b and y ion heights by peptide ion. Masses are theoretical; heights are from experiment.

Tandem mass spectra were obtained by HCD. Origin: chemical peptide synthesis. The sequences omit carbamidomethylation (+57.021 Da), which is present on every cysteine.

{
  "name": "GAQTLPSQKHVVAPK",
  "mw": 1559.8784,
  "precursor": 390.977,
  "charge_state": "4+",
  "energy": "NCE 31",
  "msms": {"129.07": [34, "b2"],"147.11": [19, "y1"],"244.17": [74, "y2"],"257.12": [5, "b3"],"315.20": [28, "y3"],"325.70": [11, "y6++"],"331.87": [1, "y9+++"],"358.17": [5, "b4"],"364.22": [49, "y10+++"],"389.75": [3, "y7++"],"401.91": [3, "y11+++"],"414.27": [16, "y4"],"453.78": [3, "y8++"],"497.30": [31, "y9++"],"513.34": [12, "y5"],"545.82": [100, "y10++"],"602.36": [6, "y11++"],"650.40": [21, "y6"],"652.89": [2, "y12++"],"655.34": [2, "b7"],"778.49": [9, "y7"],"906.55": [3, "y8"],"993.58": [6, "y9"],"1090.64": [2, "y10"]}
}

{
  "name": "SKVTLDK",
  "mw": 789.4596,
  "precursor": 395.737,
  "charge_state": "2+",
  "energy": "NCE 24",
  "msms": {"147.11": [14, "y1"],"216.13": [34, "b2"],"262.14": [13, "y2"],"315.20": [12, "b3"],"322.68": [1, "b6++"],"352.22": [12, "y6++"],"375.22": [9, "y3"],"416.25": [2, "b4"],"476.27": [35, "y4"],"529.33": [2, "b5"],"575.34": [100, "y5"],"644.36": [7, "b6"],"703.43": [2, "y6"]}
}

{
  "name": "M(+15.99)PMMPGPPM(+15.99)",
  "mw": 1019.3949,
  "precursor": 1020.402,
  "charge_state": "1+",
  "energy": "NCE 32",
  "msms": {"245.10": [6, "b2"],"263.11": [10, "y2"],"360.16": [87, "y3"],"376.14": [17, "b3"],"417.18": [16, "y4"],"507.18": [11, "b4"],"514.23": [100, "y5"],"604.23": [4, "b5"],"645.27": [12, "y6"],"661.25": [6, "b6"],"758.30": [3, "b7"]}
}

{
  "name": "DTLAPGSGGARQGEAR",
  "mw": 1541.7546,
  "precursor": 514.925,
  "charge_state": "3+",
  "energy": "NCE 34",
  "msms": {"175.12": [7, "y1"],"217.08": [11, "b2"],"246.16": [5, "y2"],"330.17": [9, "b3"],"394.21": [1, "y7++"],"401.20": [3, "b4"],"422.72": [1, "y8++"],"432.22": [1, "y4"],"451.23": [2, "y9++"],"494.75": [2, "y10++"],"523.26": [8, "y11++"],"555.28": [1, "b6"],"560.28": [1, "y5"],"571.79": [100, "y12++"],"607.31": [28, "y13++"],"663.85": [12, "y14++"]}
}

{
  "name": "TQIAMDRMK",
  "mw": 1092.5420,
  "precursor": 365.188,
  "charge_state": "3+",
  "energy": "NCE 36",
  "msms": {"147.11": [75, "y1"],"230.11": [50, "b2"],"376.18": [22, "y6++"],"434.25": [62, "y3"],"549.28": [82, "y4"],"680.32": [82, "y5"],"751.36": [100, "y6"]}
}

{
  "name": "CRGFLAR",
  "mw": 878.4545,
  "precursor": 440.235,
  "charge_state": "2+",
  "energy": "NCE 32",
  "msms": {"175.12": [100, "y1"],"246.16": [17, "y2"],"317.14": [9, "b2"],"359.24": [14, "y3"],"374.16": [2, "b3"],"506.31": [14, "y4"],"521.23": [46, "b4"],"563.33": [89, "y5"],"634.31": [55, "b5"],"705.35": [44, "b6"]}
}